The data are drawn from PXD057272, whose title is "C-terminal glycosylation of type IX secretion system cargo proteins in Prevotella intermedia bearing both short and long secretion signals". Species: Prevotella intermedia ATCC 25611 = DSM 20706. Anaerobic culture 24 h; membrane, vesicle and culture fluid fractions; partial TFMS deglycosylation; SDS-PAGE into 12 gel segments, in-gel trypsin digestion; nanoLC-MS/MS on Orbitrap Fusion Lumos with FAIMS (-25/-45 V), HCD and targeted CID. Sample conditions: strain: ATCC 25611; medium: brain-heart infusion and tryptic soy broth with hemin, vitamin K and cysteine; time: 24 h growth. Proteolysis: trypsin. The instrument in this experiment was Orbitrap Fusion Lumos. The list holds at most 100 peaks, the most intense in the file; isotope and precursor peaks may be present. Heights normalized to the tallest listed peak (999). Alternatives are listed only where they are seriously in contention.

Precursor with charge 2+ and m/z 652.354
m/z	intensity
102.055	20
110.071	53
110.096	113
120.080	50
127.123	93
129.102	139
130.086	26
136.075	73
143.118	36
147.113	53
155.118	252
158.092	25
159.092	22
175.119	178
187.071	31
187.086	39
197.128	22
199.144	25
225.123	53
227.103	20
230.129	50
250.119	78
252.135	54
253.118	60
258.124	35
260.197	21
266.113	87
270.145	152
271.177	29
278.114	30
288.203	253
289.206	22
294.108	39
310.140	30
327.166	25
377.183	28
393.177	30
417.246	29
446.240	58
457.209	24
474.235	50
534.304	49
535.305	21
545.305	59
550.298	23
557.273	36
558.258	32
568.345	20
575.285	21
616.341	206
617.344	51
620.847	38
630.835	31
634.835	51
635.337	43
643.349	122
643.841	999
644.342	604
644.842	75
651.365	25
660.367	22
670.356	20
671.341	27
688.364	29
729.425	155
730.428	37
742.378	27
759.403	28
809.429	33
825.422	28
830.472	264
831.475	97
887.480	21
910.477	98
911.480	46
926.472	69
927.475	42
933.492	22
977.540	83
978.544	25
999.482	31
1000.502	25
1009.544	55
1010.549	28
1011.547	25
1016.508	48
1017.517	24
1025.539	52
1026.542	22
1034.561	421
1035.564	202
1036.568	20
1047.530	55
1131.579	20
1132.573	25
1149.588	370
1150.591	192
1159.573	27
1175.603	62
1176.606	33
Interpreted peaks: y1 (175.12), y2 (288.20), y3 (417.25), y4 (545.31), y5 (616.34), y6 (729.43), y7 (830.47), y8 (977.54), y9 (1034.56), y10 (1149.59), b1 (155.12), b2 (270.15), b3 (327.17), b4 (474.24), b5 (575.29), b6 (688.36), b7 (759.40), b9 (1016.51), y1-NH3 (158.09), y2-NH3 (271.18), y10-H2O (1131.58), y10-NH3 (1132.57), b2-H2O (252.14), b2-NH3 (253.12), b3-NH3 (310.14), b4-NH3 (457.21), b5-H2O (557.27), b5-NH3 (558.26), b6-H2O (670.36), b6-NH3 (671.34), b7-NH3 (742.38), b9-NH3 (999.48), a1 (127.12), a4 (446.24), a6 (660.37), precursor-H2O 2+ (643.35), precursor-NH3 2+ (643.84), imm. E (102.06), imm. F (120.08), y2 M+1 (289.21), y5 M+1 (617.34), precursor-NH3 2+ M+1 (644.34), precursor-NH3 2+ M+2 (644.84), y6 M+1 (730.43), y7 M+1 (831.48), y8 M+1 (978.54), b9 M+1 (1017.52), y9 M+1 (1035.56), y9 M+2 (1036.57), y10 M+1 (1150.59)
Top hit: (+26)-KDGFTLAQEIR
Conf.: 90%
Theoretical neutral mass: 1302.6932 Da | Matched intensity: 73% | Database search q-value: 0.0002